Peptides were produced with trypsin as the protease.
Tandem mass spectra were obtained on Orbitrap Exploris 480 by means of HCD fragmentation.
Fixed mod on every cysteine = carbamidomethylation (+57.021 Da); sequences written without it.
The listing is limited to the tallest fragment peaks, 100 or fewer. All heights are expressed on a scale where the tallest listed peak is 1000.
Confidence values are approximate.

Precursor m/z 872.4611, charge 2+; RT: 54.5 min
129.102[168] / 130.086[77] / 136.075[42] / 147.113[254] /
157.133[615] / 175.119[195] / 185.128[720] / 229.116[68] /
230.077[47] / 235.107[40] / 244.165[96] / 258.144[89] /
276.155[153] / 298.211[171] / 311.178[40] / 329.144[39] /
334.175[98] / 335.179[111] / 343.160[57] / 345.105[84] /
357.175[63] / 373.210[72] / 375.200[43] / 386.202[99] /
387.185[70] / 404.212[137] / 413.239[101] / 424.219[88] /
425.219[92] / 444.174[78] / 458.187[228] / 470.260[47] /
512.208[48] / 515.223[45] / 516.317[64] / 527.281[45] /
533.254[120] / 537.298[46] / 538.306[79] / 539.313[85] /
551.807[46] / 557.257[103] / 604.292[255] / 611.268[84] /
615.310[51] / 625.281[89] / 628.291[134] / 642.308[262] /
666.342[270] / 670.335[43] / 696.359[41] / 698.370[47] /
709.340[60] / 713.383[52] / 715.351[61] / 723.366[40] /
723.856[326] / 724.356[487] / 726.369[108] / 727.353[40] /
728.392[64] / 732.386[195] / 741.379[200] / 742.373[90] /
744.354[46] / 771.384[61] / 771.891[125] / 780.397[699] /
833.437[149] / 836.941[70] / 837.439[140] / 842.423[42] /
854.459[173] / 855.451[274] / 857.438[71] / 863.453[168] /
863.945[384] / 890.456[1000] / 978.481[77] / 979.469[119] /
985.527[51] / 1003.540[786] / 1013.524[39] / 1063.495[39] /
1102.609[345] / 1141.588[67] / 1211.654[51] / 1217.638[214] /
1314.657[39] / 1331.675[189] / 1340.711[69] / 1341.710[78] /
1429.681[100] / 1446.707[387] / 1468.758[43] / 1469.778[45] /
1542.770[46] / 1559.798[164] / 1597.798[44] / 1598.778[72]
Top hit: AIIDNDVLGTKAEQEK
Probability: 99%
Chemical formula: C74H126N20O28
Theoretical neutral mass: 1742.9050 Da
Error: +1.5 ppm
Matched intensity: 78%
Bond coverage: 15 of 15
Precursor neutral mass: 1742.908 Da
Stretches of unproven order: none
Peak identities:
- 129.102: y1-H2O
- 130.086: y1-NH3
- 147.113: y1
- 157.133: a2
- 185.128: b2
- 229.116: internal ID
- 230.077: internal DN
- 258.144: y2-H2O
- 276.155: y2
- 298.211: b3
- 329.144: internal NDV
- 343.160: internal IDN
- 345.105: internal DND
- 386.202: y3-H2O
- 387.185: y3-NH3
- 404.212: y3
- 413.239: b4
- 444.174: internal DNDV
- 458.187: internal IDND
- 527.281: b5
- 533.254: y4
- 551.807: y10^2
- 604.292: y5
- 625.281: b6-NH3
- 642.308: b6
- 666.342: y12^2
- 713.383: a7
- 723.366: b7-H2O
- 723.856: y13^2
- 724.356: b7-NH3
- 726.369: b14-NH3^2
- 732.386: y6
- 741.379: b7
- 771.891: y14-NH3^2
- 780.397: y14^2
- 833.437: y7
- 836.941: y15^2
- 837.439: b8-NH3
- 854.459: b8
- 863.453: p-H2O^2
- 863.945: p-NH3^2
- 890.456: y8
- 985.527: y9-H2O
- 1003.540: y9
- 1102.609: y10
- 1211.654: b12
- 1217.638: y11
- 1314.657: y12-NH3
- 1331.675: y12
- 1340.711: b13
- 1341.710: b13 iso1
- 1429.681: y13-NH3
- 1446.707: y13
- 1468.758: b14
- 1542.770: y14-NH3
- 1559.798: y14
- 1597.798: b15